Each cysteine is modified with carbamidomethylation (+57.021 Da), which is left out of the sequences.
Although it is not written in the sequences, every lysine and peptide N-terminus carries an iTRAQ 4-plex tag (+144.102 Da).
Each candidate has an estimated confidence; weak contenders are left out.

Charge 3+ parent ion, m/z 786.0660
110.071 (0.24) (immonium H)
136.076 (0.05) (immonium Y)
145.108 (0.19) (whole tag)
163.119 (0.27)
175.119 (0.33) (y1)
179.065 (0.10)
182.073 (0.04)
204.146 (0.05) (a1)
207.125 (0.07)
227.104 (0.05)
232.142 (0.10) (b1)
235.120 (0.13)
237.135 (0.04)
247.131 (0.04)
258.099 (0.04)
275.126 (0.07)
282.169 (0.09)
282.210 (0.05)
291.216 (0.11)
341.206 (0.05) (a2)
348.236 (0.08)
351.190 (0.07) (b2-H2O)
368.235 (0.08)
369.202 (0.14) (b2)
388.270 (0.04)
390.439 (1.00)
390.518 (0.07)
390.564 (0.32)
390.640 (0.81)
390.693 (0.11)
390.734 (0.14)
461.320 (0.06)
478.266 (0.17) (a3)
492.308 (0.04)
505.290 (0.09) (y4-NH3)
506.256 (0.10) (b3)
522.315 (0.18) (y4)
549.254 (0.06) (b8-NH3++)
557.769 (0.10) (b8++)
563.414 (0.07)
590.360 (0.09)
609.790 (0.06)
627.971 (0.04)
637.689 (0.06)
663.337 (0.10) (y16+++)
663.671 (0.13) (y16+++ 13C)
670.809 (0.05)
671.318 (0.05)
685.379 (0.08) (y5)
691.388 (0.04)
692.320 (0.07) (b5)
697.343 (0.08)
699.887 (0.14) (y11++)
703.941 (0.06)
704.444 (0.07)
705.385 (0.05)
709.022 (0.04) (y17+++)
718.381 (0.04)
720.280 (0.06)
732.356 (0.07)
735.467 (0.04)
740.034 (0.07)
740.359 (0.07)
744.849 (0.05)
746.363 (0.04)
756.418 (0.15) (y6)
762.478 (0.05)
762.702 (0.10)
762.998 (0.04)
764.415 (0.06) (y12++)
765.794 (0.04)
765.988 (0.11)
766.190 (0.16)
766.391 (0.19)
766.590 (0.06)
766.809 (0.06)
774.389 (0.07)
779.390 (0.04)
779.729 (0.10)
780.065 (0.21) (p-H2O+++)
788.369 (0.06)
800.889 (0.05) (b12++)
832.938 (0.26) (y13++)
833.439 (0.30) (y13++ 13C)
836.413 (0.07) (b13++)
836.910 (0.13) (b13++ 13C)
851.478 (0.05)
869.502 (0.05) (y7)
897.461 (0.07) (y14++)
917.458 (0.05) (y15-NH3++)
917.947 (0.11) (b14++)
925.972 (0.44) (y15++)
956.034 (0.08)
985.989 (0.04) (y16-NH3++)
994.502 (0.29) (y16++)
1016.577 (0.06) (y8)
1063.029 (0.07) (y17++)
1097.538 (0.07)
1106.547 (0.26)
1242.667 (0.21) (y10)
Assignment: SHHGEHERPEFIAYPHLR (confidence 99%)
Modifications: only the fixed ones
Chemical formula: C103[13C]3H154N33[15N]O28
Monoisotopic mass: 2355.1743 Da
Intensity explained: 44%
Backbone bonds with an ion: 14 of 17
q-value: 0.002
Protein's organism: Homo sapiens
Measured neutral mass: 2355.176 Da
Residues whose order the peaks leave open: P9-E10, P15-L17

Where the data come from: The biological source of the sample is Homo sapiens. Sample details: strain: HCT116; material: cells; health: colorectal cancer; itraq mix: metastatic clone (116, 117) vs non-metastatic parent clone (114, 115). Proteins were proteolysed with trypsin. Data acquired on LTQ Orbitrap Velos.